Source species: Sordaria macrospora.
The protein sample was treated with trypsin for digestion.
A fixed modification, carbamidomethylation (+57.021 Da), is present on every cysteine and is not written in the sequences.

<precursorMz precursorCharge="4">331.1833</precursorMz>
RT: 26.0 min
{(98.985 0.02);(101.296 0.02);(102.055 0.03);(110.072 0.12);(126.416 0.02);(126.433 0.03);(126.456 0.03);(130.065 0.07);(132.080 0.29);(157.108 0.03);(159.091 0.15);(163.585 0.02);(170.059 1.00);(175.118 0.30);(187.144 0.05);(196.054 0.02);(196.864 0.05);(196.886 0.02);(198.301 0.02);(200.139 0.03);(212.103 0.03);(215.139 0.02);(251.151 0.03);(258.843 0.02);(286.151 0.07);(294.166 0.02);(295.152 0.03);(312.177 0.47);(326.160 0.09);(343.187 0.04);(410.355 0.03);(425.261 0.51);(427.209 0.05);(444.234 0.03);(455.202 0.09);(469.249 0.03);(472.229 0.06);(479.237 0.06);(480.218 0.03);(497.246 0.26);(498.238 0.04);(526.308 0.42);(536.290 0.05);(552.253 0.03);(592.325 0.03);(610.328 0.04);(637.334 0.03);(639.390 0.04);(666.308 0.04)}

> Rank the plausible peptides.
* WREPNLTIHR: 0.99

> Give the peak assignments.
175.118 -> y1, 312.177 -> y2, 425.261 -> y3, 526.308 -> y4, 639.390 -> y5, 343.187 -> b2, 472.229 -> b3, 157.108 -> y1-H2O, 294.166 -> y2-H2O, 295.152 -> y2-NH3, 326.160 -> b2-NH3, 163.585 -> b2-NH3++, 455.202 -> b3-NH3, 552.253 -> b4-NH3, 444.234 -> a3, 187.144 -> internal LT-CO, 212.103 -> internal PN, 215.139 -> internal LT, 251.151 -> internal IH, 286.151 -> internal RE, 497.246 -> internal REPN, 102.055 -> Imm-E, 110.072 -> Imm-H, 159.091 -> Imm-W

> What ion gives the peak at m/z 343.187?
m/z 343.187 represents b2, namely the first 2 residues (WR), charge 1+.

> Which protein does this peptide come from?
Peptidase M20 dimerisation domain-containing protein (SMACR_03339, A0A8S8ZIS1), residues 883 to 892.

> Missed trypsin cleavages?
1: after R2.